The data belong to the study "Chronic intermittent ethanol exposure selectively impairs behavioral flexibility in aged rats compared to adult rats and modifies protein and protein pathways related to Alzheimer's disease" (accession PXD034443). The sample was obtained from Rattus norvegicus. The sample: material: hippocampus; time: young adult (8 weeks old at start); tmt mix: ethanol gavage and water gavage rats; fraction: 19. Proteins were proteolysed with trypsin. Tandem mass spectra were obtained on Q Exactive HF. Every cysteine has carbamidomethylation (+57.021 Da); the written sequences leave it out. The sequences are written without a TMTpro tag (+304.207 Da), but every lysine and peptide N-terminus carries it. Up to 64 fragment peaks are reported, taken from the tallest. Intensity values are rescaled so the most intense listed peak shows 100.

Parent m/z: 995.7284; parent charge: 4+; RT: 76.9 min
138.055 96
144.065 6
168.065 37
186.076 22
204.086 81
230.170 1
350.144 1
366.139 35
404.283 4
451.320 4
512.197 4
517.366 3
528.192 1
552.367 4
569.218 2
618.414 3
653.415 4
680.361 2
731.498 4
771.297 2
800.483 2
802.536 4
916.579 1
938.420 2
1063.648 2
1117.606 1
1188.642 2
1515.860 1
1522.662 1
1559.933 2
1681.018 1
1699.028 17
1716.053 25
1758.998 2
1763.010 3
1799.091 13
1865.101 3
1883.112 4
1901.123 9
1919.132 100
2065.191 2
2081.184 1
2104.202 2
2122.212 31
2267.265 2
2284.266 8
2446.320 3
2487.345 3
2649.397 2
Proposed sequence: VLTLANFTTK plus an N-glycan near 2264 Da; its composition is open - high, 90%
Assigned peaks:
138.055	oxonium HexNAc fragment
144.065	oxonium HexNAc fragment
168.065	oxonium HexNAc-2H2O
186.076	oxonium HexNAc-H2O
204.086	oxonium HexNAc
366.139	oxonium HexHexNAc
404.283	b_1
451.320	y_1
512.197	oxonium HexHexNAcFuc
517.366	b_2
528.192	oxonium Hex2HexNAc
552.367	y_2
618.414	b_3
653.415	y_3
731.498	b_4
800.483	y_4
802.536	b_5
916.579	b_6
1063.648	b_7
1716.053	Y0
1919.132	Y1
2065.191	Y1+Fuc
2122.212	Y2
2284.266	Y3
2446.320	Y4